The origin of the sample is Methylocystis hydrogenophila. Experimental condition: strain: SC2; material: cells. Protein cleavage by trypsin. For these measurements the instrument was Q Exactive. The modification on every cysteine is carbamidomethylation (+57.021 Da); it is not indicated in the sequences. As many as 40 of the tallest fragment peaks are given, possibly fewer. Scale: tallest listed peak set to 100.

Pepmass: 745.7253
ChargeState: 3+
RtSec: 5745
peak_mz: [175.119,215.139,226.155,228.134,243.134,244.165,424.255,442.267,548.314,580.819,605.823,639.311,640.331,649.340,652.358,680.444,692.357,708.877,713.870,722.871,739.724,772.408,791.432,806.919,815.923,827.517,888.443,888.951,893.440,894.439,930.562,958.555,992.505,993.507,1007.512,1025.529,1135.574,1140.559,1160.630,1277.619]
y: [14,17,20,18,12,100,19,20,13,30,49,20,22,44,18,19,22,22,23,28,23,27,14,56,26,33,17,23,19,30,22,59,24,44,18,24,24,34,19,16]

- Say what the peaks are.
  244.165: y2, 442.267: y4, 692.357: y6, 791.432: y7, 1025.529: y9, 1140.559: y10, 1277.619: y11, 639.311: y11²⁺, 680.444: b6, 827.517: b7, 958.555: b8, 548.314: b9²⁺, 605.823: b10²⁺, 649.340: b11²⁺, 722.871: b12²⁺, 772.408: b13²⁺, 815.923: b14²⁺, 226.155: y2-H2O, 424.255: y4-H2O, 1007.512: y9-H2O, 175.119: b3-H2O²⁺, 640.331: b11-H2O²⁺, 713.870: b12-H2O²⁺, 806.919: b14-H2O²⁺, 888.443: b15-H2O²⁺, 888.951: b15-NH3²⁺, 930.562: a8, 739.724: parent-H2O³⁺

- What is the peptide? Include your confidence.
  #1 RLPILSFMHDSFVSYPTPK | 99%

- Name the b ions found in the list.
  b6, b7, b8, b9, b10, b11, b12, b13 and b14.